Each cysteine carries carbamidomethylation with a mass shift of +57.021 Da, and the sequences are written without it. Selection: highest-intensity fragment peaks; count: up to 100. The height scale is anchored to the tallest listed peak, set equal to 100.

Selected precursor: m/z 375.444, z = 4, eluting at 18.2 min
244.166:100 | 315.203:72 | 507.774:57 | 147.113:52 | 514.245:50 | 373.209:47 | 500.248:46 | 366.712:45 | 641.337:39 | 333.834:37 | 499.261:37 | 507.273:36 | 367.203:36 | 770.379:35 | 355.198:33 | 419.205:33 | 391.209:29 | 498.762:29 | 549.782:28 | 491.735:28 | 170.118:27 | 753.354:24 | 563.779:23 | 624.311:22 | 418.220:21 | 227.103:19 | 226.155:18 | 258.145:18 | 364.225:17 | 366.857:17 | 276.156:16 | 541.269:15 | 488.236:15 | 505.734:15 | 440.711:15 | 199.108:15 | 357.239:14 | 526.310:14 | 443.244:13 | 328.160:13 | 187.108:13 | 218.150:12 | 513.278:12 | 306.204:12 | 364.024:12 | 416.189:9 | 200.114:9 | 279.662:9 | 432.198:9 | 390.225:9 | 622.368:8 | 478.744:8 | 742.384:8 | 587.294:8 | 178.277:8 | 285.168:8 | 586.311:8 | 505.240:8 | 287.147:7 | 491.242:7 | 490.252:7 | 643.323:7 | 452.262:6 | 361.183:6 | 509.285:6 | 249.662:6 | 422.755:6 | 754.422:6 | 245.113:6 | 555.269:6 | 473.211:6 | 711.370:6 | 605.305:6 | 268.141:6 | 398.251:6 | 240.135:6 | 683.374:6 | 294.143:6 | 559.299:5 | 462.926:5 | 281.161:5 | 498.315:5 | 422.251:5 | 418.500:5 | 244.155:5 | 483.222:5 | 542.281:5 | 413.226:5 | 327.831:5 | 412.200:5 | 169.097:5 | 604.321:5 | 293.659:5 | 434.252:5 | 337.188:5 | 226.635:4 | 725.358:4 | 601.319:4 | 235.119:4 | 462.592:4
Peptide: [Carbamyl]-RSEGGHRGFVPEK, probability 80%
Peak annotations:
ion	m/z
y1	147.113
y3(2+)	187.108
b1	200.114
y2-H2O	258.145
y2	276.156
b2	287.147
b8(3+)	294.143
y3-H2O	355.198
y3	373.209
b7(2+)	412.200
b3	416.189
b8-NH3(2+)	432.198
b8(2+)	440.711
b4	473.211
b9-H2O(2+)	505.240
b9-NH3(2+)	505.734
b9(2+)	514.245
b10-NH3(2+)	555.269
b10(2+)	563.779

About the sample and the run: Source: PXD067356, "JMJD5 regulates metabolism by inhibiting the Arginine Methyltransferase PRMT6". Species listed for the study: Homo sapiens and Mus musculus. Experimental condition: genotype: JMJD5 wild type. The protease here was trypsin. Note that the data were acquired on Orbitrap Fusion Lumos with HCD fragmentation.